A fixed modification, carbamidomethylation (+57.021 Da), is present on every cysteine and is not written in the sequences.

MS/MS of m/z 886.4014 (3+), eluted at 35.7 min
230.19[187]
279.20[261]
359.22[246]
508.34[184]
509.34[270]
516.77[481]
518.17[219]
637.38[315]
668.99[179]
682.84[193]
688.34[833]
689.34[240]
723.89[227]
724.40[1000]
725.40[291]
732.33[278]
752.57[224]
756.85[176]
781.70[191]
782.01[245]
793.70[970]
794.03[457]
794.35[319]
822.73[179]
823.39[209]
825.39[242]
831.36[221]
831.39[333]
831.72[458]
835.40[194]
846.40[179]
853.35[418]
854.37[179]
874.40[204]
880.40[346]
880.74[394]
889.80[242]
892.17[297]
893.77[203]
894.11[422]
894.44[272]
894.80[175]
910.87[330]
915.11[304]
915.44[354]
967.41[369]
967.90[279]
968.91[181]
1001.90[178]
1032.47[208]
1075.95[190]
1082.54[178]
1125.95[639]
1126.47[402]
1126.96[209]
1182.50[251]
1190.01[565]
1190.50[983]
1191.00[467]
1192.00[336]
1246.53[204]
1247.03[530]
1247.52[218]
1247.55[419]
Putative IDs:
#1 RTATEEWGTEDWNEDLSETKIF - 99%
PTMs: none
Formula: C116H169N29O43
Bonds covered: 11 of 21
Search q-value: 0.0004
Protein match: Ubiquitin-associated protein 2-like (UBAP2L, Q14157)
Position in protein: 238-259
Species: Homo sapiens
Order taken from the database: R1-E6, G8-T9, E10-E14
Peak identities: 724.40 is y6, 1190.50 is b20(2+), 793.70 is b20(3+), 688.34 is b6, 1125.95 is b19(2+), 1247.03 is b21(2+), 516.77 is b9(2+), 831.72 is b21(3+), 853.35 is b14(2+), 880.74 is prec-H2O(3+), 967.41 is b16(2+), 910.87 is b15(2+), 637.38 is y5, 725.40 is y6+i, 279.20 is y2, 689.34 is b6+i, 1032.47 is b9, 874.40 is b7, 1075.95 is b18(2+), 230.19 is a2, 508.34 is y4, 846.40 is a7, 1001.90 is b17-H2O(2+)

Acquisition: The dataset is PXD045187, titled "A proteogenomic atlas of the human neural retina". Origin (species): Homo sapiens. Protease for the digest: chymotrypsin. Run on timsTOF Pro 2. Fragment m/z values are accurate only to about 0.5.